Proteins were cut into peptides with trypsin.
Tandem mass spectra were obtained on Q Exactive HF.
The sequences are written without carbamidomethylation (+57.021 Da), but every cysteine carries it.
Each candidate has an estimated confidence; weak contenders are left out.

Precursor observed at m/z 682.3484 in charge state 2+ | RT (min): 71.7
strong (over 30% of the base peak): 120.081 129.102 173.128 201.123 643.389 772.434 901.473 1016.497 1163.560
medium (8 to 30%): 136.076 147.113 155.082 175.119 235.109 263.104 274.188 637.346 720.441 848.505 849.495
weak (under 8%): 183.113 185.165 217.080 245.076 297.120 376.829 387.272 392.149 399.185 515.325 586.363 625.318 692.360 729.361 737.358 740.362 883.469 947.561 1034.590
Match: SLFDEEGAQIVR
ID confidence: high, 99%
Close rivals: -
Molecular formula: C59H94N16O21; Calculated monoisotopic mass: 1362.6779 Da; Error: +3.2 ppm; Cleavages seen: 10 of 11; Precursor neutral mass: 1362.682 Da; Order not shown by the fragments: S1-L2
Interpreted peaks: 120.081 [F immonium]; 173.128 [a2]; 175.119 [y1]; 183.113 [b2-H2O]; 201.123 [b2]; 217.080 [int(DE-CO)]; 235.109 [int(FD-CO)]; 245.076 [int(DE)]; 263.104 [int(FD)]; 274.188 [y2]; 387.272 [y3]; 515.325 [y4]; 586.363 [y5]; 643.389 [y6]; 772.434 [y7]; 883.469 [y8-H2O]; 901.473 [y8]; 1016.497 [y9]; 1163.560 [y10]